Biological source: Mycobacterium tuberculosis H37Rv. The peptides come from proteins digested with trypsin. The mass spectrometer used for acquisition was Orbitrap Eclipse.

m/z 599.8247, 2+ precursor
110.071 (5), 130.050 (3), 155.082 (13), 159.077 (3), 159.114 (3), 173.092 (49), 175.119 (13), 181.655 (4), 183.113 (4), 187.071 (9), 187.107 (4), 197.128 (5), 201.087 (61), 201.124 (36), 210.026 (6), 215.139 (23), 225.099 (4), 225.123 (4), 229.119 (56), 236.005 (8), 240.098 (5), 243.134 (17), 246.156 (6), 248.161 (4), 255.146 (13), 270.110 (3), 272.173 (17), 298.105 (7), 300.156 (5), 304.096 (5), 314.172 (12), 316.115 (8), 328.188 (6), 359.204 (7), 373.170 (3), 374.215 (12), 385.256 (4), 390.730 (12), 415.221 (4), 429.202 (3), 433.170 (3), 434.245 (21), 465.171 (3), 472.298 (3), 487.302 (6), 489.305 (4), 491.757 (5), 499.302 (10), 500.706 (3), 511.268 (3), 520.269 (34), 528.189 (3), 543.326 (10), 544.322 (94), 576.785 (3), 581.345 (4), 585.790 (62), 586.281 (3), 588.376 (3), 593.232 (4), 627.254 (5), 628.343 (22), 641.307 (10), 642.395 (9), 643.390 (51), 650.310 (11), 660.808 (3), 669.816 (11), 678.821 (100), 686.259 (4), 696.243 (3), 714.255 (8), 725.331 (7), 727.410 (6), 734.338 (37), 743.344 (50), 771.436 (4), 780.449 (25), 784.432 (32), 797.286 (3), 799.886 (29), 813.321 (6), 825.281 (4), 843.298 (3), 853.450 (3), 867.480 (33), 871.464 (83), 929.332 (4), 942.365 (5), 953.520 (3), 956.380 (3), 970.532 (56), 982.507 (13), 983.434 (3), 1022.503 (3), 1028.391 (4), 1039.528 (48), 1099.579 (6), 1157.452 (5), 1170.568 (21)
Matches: {"VEVSGVENIPR": "very strong, 99%"}
Monoisotopic mass: 1197.6354 Da; Cleavages seen: 10 of 10; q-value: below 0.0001; Precursor neutral mass: 1197.635 Da; Order taken from the database: none
Peak assignments: {"y1": 175.12, "y2": 272.17, "y3": 385.26, "y4": 499.30, "y5": 628.34, "y6": 727.41, "y7": 784.43, "y8": 871.46, "y9": 970.53, "y10": 1099.58, "b2": 229.12, "b3": 328.19, "b4": 415.22, "y2-NH3": 255.15, "y8-H2O": 853.45, "a2": 201.12, "internal EVSG": 373.17}
Another precursor seems to contribute: AELEGEMGDSHVGLQAR/3 at m/z 600.28, with b2 201.09, y2 246.16, b3 314.17, y3 374.22, y4 487.30, y5 544.32, y6 643.39, y7 780.45, y8 867.48, y9 982.51, y10 1039.53, y11 1170.57